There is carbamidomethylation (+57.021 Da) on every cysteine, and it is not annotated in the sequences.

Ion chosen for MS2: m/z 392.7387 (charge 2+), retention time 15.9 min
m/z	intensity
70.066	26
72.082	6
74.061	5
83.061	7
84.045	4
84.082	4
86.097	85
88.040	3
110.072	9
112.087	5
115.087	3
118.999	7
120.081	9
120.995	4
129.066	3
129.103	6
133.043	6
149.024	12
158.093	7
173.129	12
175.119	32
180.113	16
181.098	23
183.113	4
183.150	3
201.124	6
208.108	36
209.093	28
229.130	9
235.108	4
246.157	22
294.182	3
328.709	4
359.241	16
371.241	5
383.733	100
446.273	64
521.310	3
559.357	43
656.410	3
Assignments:
175.119	y1+
246.157	y2+
359.241	y3+
446.273	y4+
559.357	y5+
656.410	y6+
328.709	y6++
158.093	y1-NH3+
229.130	y2-NH3+
208.108	b2-H2O+
209.093	b2-NH3+
521.310	b5-H2O+
383.733	precursor-H2O++
173.129	internal-IS-CO
183.113	internal-IS-H2O
201.124	internal-IS
70.066	immonium P
84.045	immonium Q-NH3
86.097	immonium L/I
112.087	immonium R-NH3
Sequence: QPISIAR
Probability: 99%
PTMs: none
Share of listed intensity explained: 79%
Cleavages seen: 6 of 6
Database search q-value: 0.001

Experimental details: organism=Candidatus Nitrospira inopinata. Proteolytic enzyme: trypsin. Setup: Q Exactive HF, HCD.